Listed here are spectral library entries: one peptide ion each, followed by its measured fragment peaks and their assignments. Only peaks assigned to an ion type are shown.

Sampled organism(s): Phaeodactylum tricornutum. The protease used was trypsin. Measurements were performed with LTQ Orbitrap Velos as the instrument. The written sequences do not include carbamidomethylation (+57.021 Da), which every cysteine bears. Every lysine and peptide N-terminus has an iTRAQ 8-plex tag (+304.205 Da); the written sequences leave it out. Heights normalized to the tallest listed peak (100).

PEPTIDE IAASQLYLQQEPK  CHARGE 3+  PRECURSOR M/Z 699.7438
	548.368=100 y2
	888.543=65 b6
	136.076=56 Imm-Y
	775.459=54 b5
	1051.606=39 b7
	451.315=25 y1
	274.688=20 y2++
	418.294=19 b1
	1164.692=15 b8
	560.368=15 b3
	489.330=14 b2
	677.411=12 y3
	805.472=12 y4
	659.402=12 y3-H2O
	101.071=11 Imm-Q
	788.445=9 y4-NH3
	757.451=8 b5-H2O
	933.532=8 y5
	242.150=7 internal-QL
	916.508=7 y5-NH3
	647.400=7 b4
	257.125=7 internal-QQ
Confidence: confident, 99%

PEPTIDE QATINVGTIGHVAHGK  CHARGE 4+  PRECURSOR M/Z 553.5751
	640.871=100 y10++
	605.352=38 b3
	747.427=35 y12++
	832.479=35 b5
	505.295=23 y7++
	587.343=21 b3-H2O
	690.406=21 y11++
	504.303=20 b2
	718.438=18 b4
	433.269=17 b1
	508.336=15 y2
	612.360=15 y9++
	716.432=14 y4
	561.836=14 y8++
	631.866=13 y10-H2O++
	645.396=11 y3
	451.318=10 y1
	738.419=8 y12-H2O++
	476.784=8 y6++
	305.209=8 intact tag
Confidence: confident, 99%

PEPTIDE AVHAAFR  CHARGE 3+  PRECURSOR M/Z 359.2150
	110.071=100 Imm-H
	376.247=85 b1
	464.262=73 y4
	475.316=38 b2
	301.164=35 y5++
	175.119=27 y1
	601.321=24 y5
	393.225=21 y3
	306.690=12 b3++
	447.321=12 a2
	305.161=11 y2-NH3
	209.104=8 internal-HA
	348.252=6 a1
	322.188=4 y2
	181.109=4 internal-HA-CO
Confidence: confident, 99%